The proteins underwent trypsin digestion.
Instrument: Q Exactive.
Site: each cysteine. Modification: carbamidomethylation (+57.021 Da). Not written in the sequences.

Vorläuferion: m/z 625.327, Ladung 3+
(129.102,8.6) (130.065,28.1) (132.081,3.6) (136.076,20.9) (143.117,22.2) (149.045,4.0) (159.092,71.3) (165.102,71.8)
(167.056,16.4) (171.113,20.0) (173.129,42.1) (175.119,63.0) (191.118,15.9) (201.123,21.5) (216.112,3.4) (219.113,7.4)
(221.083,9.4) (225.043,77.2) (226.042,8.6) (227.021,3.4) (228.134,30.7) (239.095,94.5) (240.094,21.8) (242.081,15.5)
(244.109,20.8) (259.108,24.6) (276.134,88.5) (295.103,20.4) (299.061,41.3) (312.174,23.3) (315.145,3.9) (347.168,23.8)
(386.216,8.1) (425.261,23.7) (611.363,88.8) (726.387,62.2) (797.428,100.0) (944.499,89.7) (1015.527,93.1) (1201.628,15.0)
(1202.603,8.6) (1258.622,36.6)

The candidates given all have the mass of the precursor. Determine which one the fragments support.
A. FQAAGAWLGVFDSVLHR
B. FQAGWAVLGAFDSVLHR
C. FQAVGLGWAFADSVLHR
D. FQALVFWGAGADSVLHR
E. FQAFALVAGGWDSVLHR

Option: C; peptide: FQAVGLGWAFADSVLHR. Ion types: b and y; matched: 7 for A, 8 for B, 12 for C, 8 for D and 7 for E.

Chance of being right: 99%
Explained peaks:
internal AV-CO: 143.12
immonium W: 159.09
internal AV: 171.11
y1: 175.12
internal AF-CO: 191.12
internal GW-CO: 216.11
internal AF: 219.11
internal AVG: 228.13
internal GW: 244.11
b2-NH3: 259.11
b2: 276.13
y2: 312.17
internal GWA: 315.15
b3: 347.17
y3: 425.26
y5: 611.36
y6: 726.39
y7: 797.43
y8: 944.50
y9: 1015.53
y10: 1201.63
y11: 1258.62